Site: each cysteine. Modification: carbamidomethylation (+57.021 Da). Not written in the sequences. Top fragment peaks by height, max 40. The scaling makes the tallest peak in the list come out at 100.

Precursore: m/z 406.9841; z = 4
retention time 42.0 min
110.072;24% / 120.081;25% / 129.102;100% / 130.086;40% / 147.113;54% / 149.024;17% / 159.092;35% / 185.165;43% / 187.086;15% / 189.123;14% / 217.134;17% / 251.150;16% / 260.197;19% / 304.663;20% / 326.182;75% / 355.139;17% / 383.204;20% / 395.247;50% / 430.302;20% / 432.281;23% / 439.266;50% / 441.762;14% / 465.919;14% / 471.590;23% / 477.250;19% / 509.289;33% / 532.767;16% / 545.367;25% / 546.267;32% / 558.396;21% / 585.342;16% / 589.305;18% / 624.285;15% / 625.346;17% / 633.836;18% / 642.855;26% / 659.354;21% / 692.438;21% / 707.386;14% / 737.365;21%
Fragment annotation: 147.113 y1; 260.197 y2; 432.281 y4; 545.367 y5; 692.438 y6; 395.247 y7 2+; 585.342 y10 2+; 642.855 y11 2+; 471.590 y12 3+; 509.289 y13 3+; 129.102 y1-H2O; 130.086 y1-NH3; 185.165 a2; 110.072 immonium H; 120.081 immonium F
Candidates: {"VLQN[+0.9840]SRHPFLTALK": "95%"}
Modified residues: deamidation on N4 | Chemical formula: C74H121N21O20 | Error: -1.5 ppm | Bond coverage: 10 of 13 | Organism: Homo sapiens | Neutral mass: 1623.907 Da

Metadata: The sample analysed here came from Homo sapiens. Protein cleavage by trypsin. Spectra were acquired by HCD fragmentation.